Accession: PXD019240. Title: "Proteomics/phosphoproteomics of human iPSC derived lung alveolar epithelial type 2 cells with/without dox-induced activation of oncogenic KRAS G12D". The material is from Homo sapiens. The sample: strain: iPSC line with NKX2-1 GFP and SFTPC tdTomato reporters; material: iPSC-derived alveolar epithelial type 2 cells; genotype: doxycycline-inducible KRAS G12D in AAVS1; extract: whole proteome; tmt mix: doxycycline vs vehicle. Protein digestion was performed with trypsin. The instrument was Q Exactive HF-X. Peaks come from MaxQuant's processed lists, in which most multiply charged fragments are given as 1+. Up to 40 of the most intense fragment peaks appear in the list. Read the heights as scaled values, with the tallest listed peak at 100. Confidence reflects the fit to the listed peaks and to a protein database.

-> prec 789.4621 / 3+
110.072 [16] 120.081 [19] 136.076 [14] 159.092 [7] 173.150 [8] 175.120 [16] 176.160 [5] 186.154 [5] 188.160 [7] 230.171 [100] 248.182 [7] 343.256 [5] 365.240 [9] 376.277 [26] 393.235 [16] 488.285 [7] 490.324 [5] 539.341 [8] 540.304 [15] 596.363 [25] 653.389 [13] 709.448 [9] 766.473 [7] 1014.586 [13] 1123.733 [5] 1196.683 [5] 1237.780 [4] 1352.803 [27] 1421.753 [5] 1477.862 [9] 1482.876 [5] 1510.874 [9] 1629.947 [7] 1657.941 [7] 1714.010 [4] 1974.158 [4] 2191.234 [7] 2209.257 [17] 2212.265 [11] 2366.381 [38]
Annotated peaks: 376.277 y1, 539.341 y2, 596.363 y3, 709.448 y4, 1014.586 y7, 1714.010 y11, 1974.158 y13, 393.235 b1, 540.304 b2, 653.389 b3, 766.473 b4, 1123.733 b5, 1237.780 b6, 1352.803 b7, 1510.874 b9, 1657.941 b10, 365.240 a1, 1482.876 a9, 1629.947 a10, 2366.381 p, 120.081 imm. F, 136.076 imm. Y, 230.171 cleaved tag
Sequences that fit: {"[TMT6plex]-YFLLK[TMT6plex]NDGTFIGYK[TMT6plex]": 0.99}
PTMs: a TMT 6/10/11-plex tag on the N-terminus, a TMT 6/10/11-plex tag on K5 and a TMT 6/10/11-plex tag on K14; Formula: C106[13C]12H179N20[15N]3O27; Calculated monoisotopic mass: 2365.3654 Da; Precursor mass error: -0.4 ppm; Bond coverage: 12 of 13; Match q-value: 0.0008; Species: Homo sapiens; Order taken from the database: G8-T9